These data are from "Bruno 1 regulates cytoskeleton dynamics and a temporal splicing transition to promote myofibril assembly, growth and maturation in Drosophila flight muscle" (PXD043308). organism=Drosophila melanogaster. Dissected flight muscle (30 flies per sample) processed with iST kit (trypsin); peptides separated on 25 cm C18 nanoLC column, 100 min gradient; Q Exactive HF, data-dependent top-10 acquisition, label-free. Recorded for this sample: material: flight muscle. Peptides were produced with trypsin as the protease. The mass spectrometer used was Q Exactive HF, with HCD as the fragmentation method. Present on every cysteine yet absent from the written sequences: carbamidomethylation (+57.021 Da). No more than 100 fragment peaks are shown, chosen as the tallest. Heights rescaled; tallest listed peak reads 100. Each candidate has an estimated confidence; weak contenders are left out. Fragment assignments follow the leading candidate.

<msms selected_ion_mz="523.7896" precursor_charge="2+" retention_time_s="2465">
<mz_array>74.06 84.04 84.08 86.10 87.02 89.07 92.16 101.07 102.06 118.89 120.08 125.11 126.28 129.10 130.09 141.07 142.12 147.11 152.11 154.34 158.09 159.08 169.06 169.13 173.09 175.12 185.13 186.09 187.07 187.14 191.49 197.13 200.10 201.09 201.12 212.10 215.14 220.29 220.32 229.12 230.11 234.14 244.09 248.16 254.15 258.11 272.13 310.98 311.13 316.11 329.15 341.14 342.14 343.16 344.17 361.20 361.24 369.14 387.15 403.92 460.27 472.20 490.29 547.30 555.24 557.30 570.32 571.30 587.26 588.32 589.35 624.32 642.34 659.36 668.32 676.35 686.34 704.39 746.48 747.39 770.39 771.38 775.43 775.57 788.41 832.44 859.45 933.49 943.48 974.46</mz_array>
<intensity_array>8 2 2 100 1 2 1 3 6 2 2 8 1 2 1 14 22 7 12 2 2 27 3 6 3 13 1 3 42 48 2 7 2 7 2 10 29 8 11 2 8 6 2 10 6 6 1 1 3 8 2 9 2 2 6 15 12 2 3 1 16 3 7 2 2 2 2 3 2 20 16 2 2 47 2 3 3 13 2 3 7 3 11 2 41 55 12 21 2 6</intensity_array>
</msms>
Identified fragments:
m/z 147.11: y1 +K
m/z 248.16: y2 +T
m/z 361.24: y3 +L
m/z 490.29: y4 +E
m/z 589.35: y5 +V
m/z 704.39: y6 +D
m/z 775.43: y7 +A
m/z 832.44: y8 +G
m/z 933.49: y9 +T
m/z 215.14: b2 +LT
m/z 557.30: b6
m/z 686.34: b7 +E
m/z 129.10: y1-H2O
m/z 130.09: y1-NH3
m/z 197.13: b2-H2O
m/z 254.15: b3-H2O
m/z 668.32: b7-H2O
m/z 187.14: a2
m/z 141.07: internal TG-H2O
m/z 159.08: internal TG
m/z 187.07: internal AD
m/z 201.12: internal VE-CO
m/z 212.10: internal TGA-H2O
m/z 229.12: internal VE
m/z 230.11: internal TGA
m/z 244.09: internal GAD
m/z 343.16: internal GADV
m/z 74.06: immonium T
m/z 84.04: immonium E-H2O
m/z 84.08: immonium K-NH3
m/z 86.10: immonium L/I
m/z 102.06: immonium E
Sequence: LTGADVELTK - 99%
Mods: none | Molecular formula: C45H79N11O17 | Backbone bonds with an ion: 9 of 9 | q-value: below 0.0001 | Order not fixed by the main ion series: none
Likely also present: ANAEAQVWR (2+, m/z 522.76): y1 175.12, b2 186.09, y2 361.20, y3 460.27, y4 588.32, y5 659.36, y6 788.41, y7 859.45